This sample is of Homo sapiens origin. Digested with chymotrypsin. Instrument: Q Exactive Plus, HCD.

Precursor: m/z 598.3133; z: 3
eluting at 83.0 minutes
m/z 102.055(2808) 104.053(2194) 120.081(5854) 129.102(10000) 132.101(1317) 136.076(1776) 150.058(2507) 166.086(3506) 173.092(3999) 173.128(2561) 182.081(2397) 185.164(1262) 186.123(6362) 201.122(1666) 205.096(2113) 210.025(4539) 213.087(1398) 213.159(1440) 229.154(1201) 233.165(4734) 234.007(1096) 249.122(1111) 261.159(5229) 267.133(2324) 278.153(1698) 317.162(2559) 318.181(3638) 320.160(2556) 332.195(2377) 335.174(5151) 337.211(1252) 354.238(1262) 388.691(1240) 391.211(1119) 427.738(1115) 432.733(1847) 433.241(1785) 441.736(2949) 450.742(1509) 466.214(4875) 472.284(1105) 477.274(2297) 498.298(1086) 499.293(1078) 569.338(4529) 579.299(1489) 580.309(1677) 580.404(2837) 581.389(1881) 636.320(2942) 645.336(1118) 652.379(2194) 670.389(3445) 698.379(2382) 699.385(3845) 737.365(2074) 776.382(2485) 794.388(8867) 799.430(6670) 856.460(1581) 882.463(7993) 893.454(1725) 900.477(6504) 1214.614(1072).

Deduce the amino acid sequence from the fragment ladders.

The precursor is at m/z 598.3133, its charge is 3+, and its neutral mass is 1791.918 Da.

With water plus a proton (19.018) as the starting point, the y ladder from the C-terminus reads:
y1 150.058: +131.040 = M
y2 278.153: +128.095 = K
y3 335.174: +57.021 = G
y4 466.214: +131.040 = M
y5 579.299: +113.085 = L/I
y6 636.320: +57.021 = G
y7 737.365: +101.045 = T
y8 794.388: +57.023 = G
y9 893.454: +99.066 = V
Mass difference, last y ion to MH+: 899.47 = a gap that this step does not resolve

b-ion ladder, read starting at the N-terminus, from a single proton (1.007):
b? 498.298: +497.291 = a gap that this step does not resolve
b? 569.338: +71.040 = A
b? 670.389: +101.051 = T
b? 799.430: +129.041 = E
b? 900.477: +101.047 = T

Together the steps give {497.291}ATETVGTGLMGKM, with each open stretch written as its mass. Each L may be isoleucine.

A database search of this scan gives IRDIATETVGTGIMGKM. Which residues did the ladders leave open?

IRDI accounts for the 497.291 gap (calc. 497.296).
Whole peptide: calculated 1791.922 Da, measured 1791.918.

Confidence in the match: 99%
Peak labels: 102.055 = imm E; 104.053 = imm M; 150.058 = y1; 173.092 = internal AT; 173.128 = internal TV-CO; 186.123 = internal GK; 201.122 = internal TV; 278.153 = y2; 317.162 = y3-H2O; 335.174 = y3; 388.691 = y8-H2O^2; 391.211 = b7-H2O^2; 441.736 = b8-H2O^2; 450.742 = b8^2; 466.214 = y4; 498.298 = b4; 569.338 = b5; 579.299 = y5; 636.320 = y6; 652.379 = b6-H2O; 670.389 = b6; 737.365 = y7; 776.382 = y8-H2O; 794.388 = y8; 799.430 = b7; 882.463 = b8-H2O; 893.454 = y9; 900.477 = b8